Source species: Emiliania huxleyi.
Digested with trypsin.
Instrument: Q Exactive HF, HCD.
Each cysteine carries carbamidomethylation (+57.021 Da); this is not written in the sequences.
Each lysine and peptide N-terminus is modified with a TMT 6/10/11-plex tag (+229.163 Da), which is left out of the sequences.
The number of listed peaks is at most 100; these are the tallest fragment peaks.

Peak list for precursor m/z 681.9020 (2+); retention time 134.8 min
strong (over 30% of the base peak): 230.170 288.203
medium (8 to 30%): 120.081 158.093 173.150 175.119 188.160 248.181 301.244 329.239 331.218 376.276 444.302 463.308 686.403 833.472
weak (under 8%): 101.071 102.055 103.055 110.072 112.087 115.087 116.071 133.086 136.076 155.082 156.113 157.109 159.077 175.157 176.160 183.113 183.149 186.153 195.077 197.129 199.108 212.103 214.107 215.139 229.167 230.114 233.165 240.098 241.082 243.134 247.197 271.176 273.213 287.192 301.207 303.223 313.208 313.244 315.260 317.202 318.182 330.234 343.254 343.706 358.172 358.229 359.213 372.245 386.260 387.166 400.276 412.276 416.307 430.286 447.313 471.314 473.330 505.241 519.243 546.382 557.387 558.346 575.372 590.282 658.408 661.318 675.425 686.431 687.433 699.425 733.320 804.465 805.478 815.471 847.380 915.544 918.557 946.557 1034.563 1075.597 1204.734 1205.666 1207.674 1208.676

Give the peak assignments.
y1+ at 175.119, y2+ at 288.203, y8+ at 1034.563, b1+ at 329.239, b2+ at 430.286, b3+ at 558.346, b4+ at 686.403, b5+ at 833.472, b6+ at 946.557, b7+ at 1075.597, y1-H2O+ at 157.109, y1-NH3+ at 158.093, y2-NH3+ at 271.176, b2-H2O+ at 412.276, a1+ at 301.244, a4+ at 658.408, a5+ at 805.478, a6+ at 918.557, internal-TQQ at 358.172, internal-TQQF at 505.241, imm Q at 101.071, imm E at 102.055, imm R-NH3 at 112.087, imm F at 120.081, intact tag at 230.170

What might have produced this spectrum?
VTQQFIEIR
Certainty: 99%
Other candidates: none in contention
Probable second peptide in the scan: TLIEEVAK, charge 2, m/z 680.93; its peaks: y1+ at 376.276, b2+ at 444.302, y2+ at 447.313, y3+ at 546.382, b3+ at 557.387, y4+ at 675.425, b4+ at 686.431, y5+ at 804.465, b5+ at 815.471